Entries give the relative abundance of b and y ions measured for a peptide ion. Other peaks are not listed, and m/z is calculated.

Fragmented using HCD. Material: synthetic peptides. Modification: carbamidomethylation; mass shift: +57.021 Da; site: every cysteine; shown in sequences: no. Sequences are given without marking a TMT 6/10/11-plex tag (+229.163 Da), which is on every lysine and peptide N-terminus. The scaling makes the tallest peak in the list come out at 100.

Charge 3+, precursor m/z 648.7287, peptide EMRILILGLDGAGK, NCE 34
433.297/44.43 (y2), 436.765/11.11 (b5++), 493.307/22.22 (b6++),
504.334/11.11 (y3), 549.849/33.33 (b7++), 561.356/88.87 (y4),
578.360/22.22 (b8++), 634.902/33.33 (b9++), 649.916/22.22 (y11++),
676.383/33.33 (y5), 692.415/100.00 (b10++), 846.488/11.11 (y7)

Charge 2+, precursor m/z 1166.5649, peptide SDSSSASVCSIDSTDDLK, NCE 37
317.202/11.00 (b1), 376.276/58.01 (y1), 432.229/56.01 (b2),
489.360/100.00 (y2), 519.261/16.00 (b3), 604.387/50.00 (y3),
606.293/14.00 (b4), 693.325/25.00 (b5), 719.414/8.00 (y4),
764.362/25.00 (b6), 851.394/48.00 (b7), 907.493/54.00 (y6),
950.463/18.99 (b8), 1022.520/21.00 (y7), 1110.494/12.00 (b9),
1197.526/14.00 (b10), 1222.636/8.00 (y9), 1382.667/7.00 (y10),
1425.636/13.00 (b12)

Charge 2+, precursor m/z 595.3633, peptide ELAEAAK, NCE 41
359.213/100.00 (b1), 376.276/54.98 (y1), 447.313/36.01 (y2),
472.297/54.00 (b2), 518.350/39.99 (y3), 543.334/43.99 (b3),
647.393/33.01 (y4), 672.377/81.98 (b4), 718.430/29.00 (y5),
743.414/46.00 (b5), 814.451/12.00 (b6), 831.514/30.00 (y6)

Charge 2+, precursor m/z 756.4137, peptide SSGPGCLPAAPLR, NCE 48
175.119/100.00 (y1), 288.203/7.00 (y2), 317.202/50.00 (b1),
369.237/9.00 (y7++), 385.256/29.00 (y3), 404.234/31.01 (b2),
456.293/13.00 (y4), 461.256/62.01 (b3), 527.330/5.00 (y5),
615.330/39.99 (b5), 624.383/31.01 (y6), 737.467/6.00 (y7),
775.361/62.99 (b6), 888.445/21.00 (b7), 1051.572/6.00 (y10),
1056.535/4.00 (b9), 1108.593/5.00 (y11)

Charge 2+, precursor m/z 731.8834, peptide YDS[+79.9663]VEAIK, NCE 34
376.276/91.02 (y1), 393.234/31.01 (b1), 489.360/27.00 (y2),
508.260/100.00 (b2), 560.397/38.99 (y3), 689.440/28.00 (y4),
788.508/29.00 (y5), 903.370/9.00 (b5), 955.506/6.00 (y6),
974.407/8.00 (b6), 1087.491/5.00 (b7)

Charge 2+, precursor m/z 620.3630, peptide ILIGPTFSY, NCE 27
182.081/39.99 (y1), 269.113/71.00 (y2), 456.338/29.00 (b2),
569.422/68.02 (b3), 626.444/72.02 (b4), 824.544/100.00 (b6),
971.613/68.02 (b7)

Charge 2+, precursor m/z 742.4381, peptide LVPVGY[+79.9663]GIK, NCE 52
343.254/100.00 (b1), 376.276/25.00 (y1), 442.323/18.99 (b2),
489.360/3.00 (y2), 546.381/6.00 (y3), 846.432/2.00 (y5)

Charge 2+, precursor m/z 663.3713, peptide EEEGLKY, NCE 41
359.213/64.01 (b1), 488.255/56.01 (b2), 539.339/56.01 (y2),
572.834/10.00 (b6++), 617.298/70.02 (b3), 652.423/16.00 (y3),
674.319/100.00 (b4), 709.445/54.00 (y4), 787.404/64.99 (b5),
838.487/26.00 (y5), 967.530/29.00 (y6)

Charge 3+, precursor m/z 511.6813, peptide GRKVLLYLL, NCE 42
132.102/26.00 (y1), 245.186/18.99 (y2), 400.779/4.00 (b3++),
443.293/5.00 (b2), 450.313/18.99 (b4++), 506.855/81.98 (b5++),
563.397/100.00 (b6++), 623.926/4.00 (y8++), 644.929/40.99 (b7++),
1012.703/4.00 (b5), 1125.787/4.00 (b6)

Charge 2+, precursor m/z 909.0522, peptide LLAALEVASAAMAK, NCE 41
343.254/100.00 (b1), 376.276/49.00 (y1), 447.313/34.01 (y2),
456.338/81.01 (b2), 527.375/85.99 (b3), 578.353/24.00 (y3),
598.413/83.01 (b4), 649.390/25.00 (y4), 711.497/36.01 (b5),
720.428/15.00 (y5), 807.460/24.00 (y6), 840.539/71.00 (b6),
878.497/23.00 (y7), 939.608/21.00 (b7), 977.565/13.00 (y8),
1010.645/18.01 (b8), 1097.677/8.00 (b9), 1106.608/11.00 (y9),
1219.692/8.00 (y10), 1239.751/7.00 (b11), 1290.729/6.00 (y11),
1361.766/6.00 (y12), 1474.850/5.00 (y13)